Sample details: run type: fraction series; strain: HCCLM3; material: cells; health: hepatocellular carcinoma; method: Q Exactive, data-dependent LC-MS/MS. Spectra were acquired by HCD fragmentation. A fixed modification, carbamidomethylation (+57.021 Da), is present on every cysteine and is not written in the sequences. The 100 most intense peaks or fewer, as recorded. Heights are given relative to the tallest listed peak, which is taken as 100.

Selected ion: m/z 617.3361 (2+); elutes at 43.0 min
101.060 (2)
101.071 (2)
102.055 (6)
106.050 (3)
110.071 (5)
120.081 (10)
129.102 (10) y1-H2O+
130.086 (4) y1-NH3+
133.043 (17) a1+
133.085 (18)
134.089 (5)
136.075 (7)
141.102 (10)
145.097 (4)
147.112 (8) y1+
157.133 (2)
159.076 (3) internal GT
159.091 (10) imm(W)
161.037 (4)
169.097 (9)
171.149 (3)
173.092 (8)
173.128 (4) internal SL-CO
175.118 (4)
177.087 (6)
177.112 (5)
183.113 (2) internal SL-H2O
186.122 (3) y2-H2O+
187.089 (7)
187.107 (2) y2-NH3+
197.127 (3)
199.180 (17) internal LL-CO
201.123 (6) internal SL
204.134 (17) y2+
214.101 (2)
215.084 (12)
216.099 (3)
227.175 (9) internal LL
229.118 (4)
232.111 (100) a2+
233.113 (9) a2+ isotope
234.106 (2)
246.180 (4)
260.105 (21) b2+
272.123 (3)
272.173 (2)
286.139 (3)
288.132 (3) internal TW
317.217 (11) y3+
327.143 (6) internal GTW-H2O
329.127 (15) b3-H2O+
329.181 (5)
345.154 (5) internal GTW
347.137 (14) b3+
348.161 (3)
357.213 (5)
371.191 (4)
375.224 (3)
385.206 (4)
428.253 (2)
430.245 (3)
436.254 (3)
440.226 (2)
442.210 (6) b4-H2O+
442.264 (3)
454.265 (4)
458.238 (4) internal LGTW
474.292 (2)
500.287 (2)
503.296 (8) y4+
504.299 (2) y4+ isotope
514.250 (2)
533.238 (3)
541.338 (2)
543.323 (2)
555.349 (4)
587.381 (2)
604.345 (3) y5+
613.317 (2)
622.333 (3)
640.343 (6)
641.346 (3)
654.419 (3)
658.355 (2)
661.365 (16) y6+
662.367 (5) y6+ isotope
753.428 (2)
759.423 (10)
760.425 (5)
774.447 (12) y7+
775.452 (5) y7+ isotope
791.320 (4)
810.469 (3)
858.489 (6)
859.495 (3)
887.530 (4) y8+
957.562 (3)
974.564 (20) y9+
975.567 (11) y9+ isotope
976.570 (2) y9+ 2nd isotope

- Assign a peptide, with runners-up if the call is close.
  1. CVSLLGTWIGK (99%)